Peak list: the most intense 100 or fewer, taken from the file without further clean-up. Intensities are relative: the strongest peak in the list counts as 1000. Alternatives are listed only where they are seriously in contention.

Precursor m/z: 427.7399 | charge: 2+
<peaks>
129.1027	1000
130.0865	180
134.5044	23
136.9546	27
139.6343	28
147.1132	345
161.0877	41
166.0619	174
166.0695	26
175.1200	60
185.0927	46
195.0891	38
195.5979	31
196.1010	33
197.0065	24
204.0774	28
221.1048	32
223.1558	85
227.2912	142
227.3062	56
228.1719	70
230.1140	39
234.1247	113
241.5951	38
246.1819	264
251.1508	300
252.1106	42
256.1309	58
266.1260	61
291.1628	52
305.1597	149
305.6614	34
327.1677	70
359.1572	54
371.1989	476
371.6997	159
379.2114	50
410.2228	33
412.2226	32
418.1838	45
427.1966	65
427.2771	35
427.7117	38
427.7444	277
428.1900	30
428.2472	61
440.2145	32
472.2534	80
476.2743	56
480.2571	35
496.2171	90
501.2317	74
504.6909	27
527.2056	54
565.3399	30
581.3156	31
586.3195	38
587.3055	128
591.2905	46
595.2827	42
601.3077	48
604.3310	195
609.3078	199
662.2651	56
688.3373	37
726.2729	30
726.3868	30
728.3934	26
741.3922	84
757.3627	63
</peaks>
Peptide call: LHQTEVK (99%)
Mods: none; Formula: C37H63N11O12; Monoisotopic mass: 853.4658 Da; Backbone bonds with an ion: 6 of 6; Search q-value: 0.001; Residues whose order the peaks leave open: none
Fragment ions: [(147.1132, "y1+"), (246.1819, "y2+"), (476.2743, "y4+"), (604.3310, "y5+"), (741.3922, "y6+"), (371.1989, "y6++"), (251.1508, "b2+"), (379.2114, "b3+"), (480.2571, "b4+"), (129.1027, "y1-H2O+"), (130.0865, "y1-NH3+"), (228.1719, "y2-H2O+"), (586.3195, "y5-H2O+"), (587.3055, "y5-NH3+"), (591.2905, "b5-H2O+"), (223.1558, "a2+"), (427.7444, "precursor++"), (230.1140, "int QT"), (266.1260, "int HQ"), (359.1572, "int QTE"), (496.2171, "int HQTE"), (371.6997, "y6++ 13C"), (428.2472, "precursor++ 13C")]

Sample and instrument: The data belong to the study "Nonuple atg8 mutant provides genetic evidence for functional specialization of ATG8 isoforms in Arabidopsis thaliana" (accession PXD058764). Sampled organism(s): Arabidopsis thaliana. Sample details: strain: Col-0; material: seedlings, 7-day-old; extract: streptavidin pull-down of biotinylated proteins, on-bead trypsin digest. The protease used was trypsin. The instrument was Orbitrap Exploris 480, and the fragmentation method was HCD.